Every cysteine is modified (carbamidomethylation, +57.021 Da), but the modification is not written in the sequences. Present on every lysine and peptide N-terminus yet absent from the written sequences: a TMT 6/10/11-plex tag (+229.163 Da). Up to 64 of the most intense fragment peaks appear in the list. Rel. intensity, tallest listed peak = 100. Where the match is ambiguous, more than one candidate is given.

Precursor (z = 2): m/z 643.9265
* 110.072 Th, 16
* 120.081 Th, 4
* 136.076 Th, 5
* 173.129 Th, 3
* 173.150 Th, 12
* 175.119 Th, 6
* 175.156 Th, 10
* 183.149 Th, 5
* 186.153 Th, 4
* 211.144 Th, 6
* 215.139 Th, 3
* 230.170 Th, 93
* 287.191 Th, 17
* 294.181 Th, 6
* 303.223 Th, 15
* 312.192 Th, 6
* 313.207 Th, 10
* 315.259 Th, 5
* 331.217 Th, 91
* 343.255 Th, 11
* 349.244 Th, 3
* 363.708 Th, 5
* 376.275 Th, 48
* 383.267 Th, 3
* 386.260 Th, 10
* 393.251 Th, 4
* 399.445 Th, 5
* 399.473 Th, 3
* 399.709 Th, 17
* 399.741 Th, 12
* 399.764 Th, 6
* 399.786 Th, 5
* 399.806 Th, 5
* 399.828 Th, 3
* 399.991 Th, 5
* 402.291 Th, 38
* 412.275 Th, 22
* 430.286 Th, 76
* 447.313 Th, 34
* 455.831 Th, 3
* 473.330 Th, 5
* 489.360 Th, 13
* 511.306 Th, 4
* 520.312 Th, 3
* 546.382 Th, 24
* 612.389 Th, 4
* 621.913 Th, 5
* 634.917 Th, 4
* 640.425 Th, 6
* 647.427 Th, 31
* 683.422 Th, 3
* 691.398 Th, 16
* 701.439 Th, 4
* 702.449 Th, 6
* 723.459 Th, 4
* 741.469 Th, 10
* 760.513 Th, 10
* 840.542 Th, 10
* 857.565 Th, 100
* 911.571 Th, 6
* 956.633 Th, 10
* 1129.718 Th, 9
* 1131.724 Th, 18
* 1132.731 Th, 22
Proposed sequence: TVPLTVAK
ID confidence: confident
Modified residues: only the fixed ones
Formula: C54[13C]8H109N11[15N]2O15
Theoretical neutral mass: 1285.8375 Da
Matched intensity: 68%
Backbone bonds with an ion: 7 of 7
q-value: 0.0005
Neutral mass: 1285.838 Da
Residues whose order the peaks leave open: none
Peak annotations:
m/z 857.565: y6
m/z 230.170: whole tag
m/z 331.217: b1
m/z 430.286: b2
m/z 376.275: y1
m/z 402.291: a2
m/z 447.313: y2
m/z 647.427: y4
m/z 546.382: y3
m/z 412.275: b2-H2O
m/z 303.223: a1
m/z 956.633: y7
m/z 741.469: b5
m/z 840.542: b6
m/z 760.513: y5
m/z 294.181: int PLT-H2O
m/z 640.425: b4
m/z 911.571: b7
m/z 312.192: int PLT
m/z 211.144: int PL
m/z 183.149: int PL-CO
m/z 723.459: b5-H2O
m/z 634.917: precursor-H2O(2+)
m/z 215.139: int LT

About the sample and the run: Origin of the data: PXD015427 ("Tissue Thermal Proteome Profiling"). Material from Rattus norvegicus was analysed. Protease: trypsin. Acquired on Q Exactive with HCD.